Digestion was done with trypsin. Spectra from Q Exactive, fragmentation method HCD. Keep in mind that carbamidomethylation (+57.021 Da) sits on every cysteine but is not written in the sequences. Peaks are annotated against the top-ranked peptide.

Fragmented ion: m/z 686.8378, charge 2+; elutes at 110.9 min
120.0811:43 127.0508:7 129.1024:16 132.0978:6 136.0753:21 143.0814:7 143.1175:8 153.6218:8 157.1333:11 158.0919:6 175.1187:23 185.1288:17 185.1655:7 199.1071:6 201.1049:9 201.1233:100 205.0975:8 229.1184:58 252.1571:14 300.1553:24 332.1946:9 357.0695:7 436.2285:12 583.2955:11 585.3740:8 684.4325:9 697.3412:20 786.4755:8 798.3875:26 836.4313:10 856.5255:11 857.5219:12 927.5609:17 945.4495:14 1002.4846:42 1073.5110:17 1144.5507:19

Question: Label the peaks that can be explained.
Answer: 175.1187 [y(1) +R] | 436.2285 [y(4) +FGG] | 583.2955 [y(5) +F] | 697.3412 [y(6) +N] | 798.3875 [y(7) +T] | 945.4495 [y(8) +F] | 1002.4846 [y(9) +G] | 1073.5110 [y(10) +A] | 1144.5507 [y(11) +A] | 229.1184 [b(2) +DI] | 300.1553 [b(3) +A] | 158.0919 [y(1)-17] | 201.1233 [a(2)] | 143.0814 [internal-AA] | 157.1333 [internal-IA-28] | 185.1288 [internal-IA] | 205.0975 [internal-GF] | 120.0811 [imm F]

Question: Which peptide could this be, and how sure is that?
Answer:
#1 DIAAGFTNFFGGR (confidence 0.99)

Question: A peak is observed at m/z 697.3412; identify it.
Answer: m/z 697.3412 represents y(6), namely the last 6 residues (NFFGGR), charge 1+.

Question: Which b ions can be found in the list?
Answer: b2 and b3.

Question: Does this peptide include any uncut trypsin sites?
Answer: None present.